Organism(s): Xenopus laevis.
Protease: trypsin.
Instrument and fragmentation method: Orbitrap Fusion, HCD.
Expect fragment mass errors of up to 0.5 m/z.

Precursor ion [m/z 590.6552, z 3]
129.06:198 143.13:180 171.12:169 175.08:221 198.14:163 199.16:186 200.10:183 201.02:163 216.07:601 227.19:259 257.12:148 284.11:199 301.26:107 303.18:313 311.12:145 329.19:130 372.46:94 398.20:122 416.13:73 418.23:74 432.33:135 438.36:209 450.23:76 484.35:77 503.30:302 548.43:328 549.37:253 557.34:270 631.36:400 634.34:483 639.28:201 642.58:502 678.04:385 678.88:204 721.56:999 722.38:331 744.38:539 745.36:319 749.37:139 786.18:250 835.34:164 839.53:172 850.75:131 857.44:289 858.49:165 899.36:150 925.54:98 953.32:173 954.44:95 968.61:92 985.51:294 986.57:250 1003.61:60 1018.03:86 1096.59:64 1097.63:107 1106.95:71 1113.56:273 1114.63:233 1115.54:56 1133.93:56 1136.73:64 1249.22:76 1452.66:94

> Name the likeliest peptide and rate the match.
(ac)-ASQSAGIQQLLQAEKR (99%)

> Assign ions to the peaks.
175.08 is y1 | 303.18 is y2 | 311.12 is b3-H2O | 398.20 is b4-H2O | 416.13 is b4 | 432.33 is y3 | 484.35 is y8-H2O^2 | 503.30 is y4 | 548.43 is y9-H2O^2 | 557.34 is y9^2 | 631.36 is y5 | 634.34 is b12^2 | 639.28 is b7-H2O | 642.58 is y11^2 | 678.04 is y12^2 | 721.56 is y13^2 | 744.38 is y6 | 745.36 is y6 iso1 | 839.53 is y7-H2O | 857.44 is y7 | 858.49 is y7 iso1 | 985.51 is y8 | 1096.59 is y9-NH3 | 1113.56 is y9 | 1114.63 is y9 iso1

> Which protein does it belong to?
V-type proton ATPase subunit G (atp6v1g1.L, A0A8J1LJB7), residues 28 to 43; the same sequence is also encoded elsewhere (other genes: 2).

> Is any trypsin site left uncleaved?
Missed cleavages: 1; C-terminal to K15.

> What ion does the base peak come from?
m/z 721.56 is identified as y13^2, representing the last 13 residues (SAGIQQLLQAEKR), charge 2+.